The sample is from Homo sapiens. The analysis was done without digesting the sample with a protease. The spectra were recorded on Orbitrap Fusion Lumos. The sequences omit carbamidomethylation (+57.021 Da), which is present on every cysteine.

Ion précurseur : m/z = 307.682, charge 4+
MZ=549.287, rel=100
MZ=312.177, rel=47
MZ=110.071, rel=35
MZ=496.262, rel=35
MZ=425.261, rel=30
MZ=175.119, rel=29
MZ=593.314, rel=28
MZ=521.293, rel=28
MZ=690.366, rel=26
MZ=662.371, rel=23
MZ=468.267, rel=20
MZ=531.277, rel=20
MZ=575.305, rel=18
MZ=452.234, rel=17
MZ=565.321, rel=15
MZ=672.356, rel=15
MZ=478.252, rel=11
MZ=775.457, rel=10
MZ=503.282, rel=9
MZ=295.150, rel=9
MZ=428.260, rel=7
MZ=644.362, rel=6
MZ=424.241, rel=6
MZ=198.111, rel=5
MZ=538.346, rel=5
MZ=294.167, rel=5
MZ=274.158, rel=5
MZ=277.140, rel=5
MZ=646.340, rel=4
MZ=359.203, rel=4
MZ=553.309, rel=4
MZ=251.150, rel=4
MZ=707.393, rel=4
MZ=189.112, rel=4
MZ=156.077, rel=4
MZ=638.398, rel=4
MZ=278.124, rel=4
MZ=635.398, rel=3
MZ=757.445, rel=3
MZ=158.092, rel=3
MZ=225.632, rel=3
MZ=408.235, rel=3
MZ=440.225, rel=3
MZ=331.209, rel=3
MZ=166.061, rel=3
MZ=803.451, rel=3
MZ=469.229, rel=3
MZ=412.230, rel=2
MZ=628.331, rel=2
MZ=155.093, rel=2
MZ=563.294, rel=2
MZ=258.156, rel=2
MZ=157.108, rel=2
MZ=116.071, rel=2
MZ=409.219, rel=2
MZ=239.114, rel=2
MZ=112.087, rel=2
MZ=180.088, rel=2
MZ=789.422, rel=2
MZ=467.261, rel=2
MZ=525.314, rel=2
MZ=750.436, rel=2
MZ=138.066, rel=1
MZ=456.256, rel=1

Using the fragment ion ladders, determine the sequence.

Precursor m/z = 307.682, charge = 4+, neutral mass = 1226.699 Da.

From a start of water plus a proton (19.018), the y ions read from the C-terminal end:
y1 175.119: +156.101 = R
y2 312.177: +137.058 = H
y3 425.261: +113.084 = L/I
y4 538.346: +113.085 = L/I
y5 635.398: +97.052 = P
Between the last y ion and the whole peptide (MH+): 592.31 = a gap that this step does not resolve

b ions: N-terminus first, starting mass one proton (1.007):
b2 239.114: +238.107 = a gap, perhaps H + T
b4 496.262: +257.148 = a gap, perhaps E + K, or R + T
b5 593.314: +97.052 = P
b6 690.366: +97.052 = P
b7 803.451: +113.085 = L/I
MH+ - H2O - last b ion: 406.24 = a gap that this step does not resolve

So far the sequence reads [gap 238.107][gap 257.148]PPLLHR, with masses in place of the unread parts. L = Leu or Ile.

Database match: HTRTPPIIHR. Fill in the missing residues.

The gap of 238.107 is HT, calculated 238.107.
The gap of 257.148 is RT, calculated 257.149.
Total: 1226.700 Da calculated, 1226.699 Da from the precursor.

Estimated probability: 99%
Assignments: {"110.071": "Imm-H", "112.087": "Imm-R-17", "157.108": "y1-18", "158.092": "y1-17", "175.119": "y1", "198.111": "b3^2+", "239.114": "b2", "251.150": "internal-IH", "258.156": "internal-TR", "294.167": "y2-18", "295.150": "y2-17", "312.177": "y2", "359.203": "internal-TRT", "408.235": "y3-17", "425.261": "y3", "456.256": "internal-TRTP", "468.267": "a4", "478.252": "b4-18", "496.262": "b4", "538.346": "y4", "565.321": "a5", "575.305": "b5-18", "593.314": "b5", "635.398": "y5", "662.371": "a6", "672.356": "b6-18", "690.366": "b6", "775.457": "a7", "803.451": "b7"}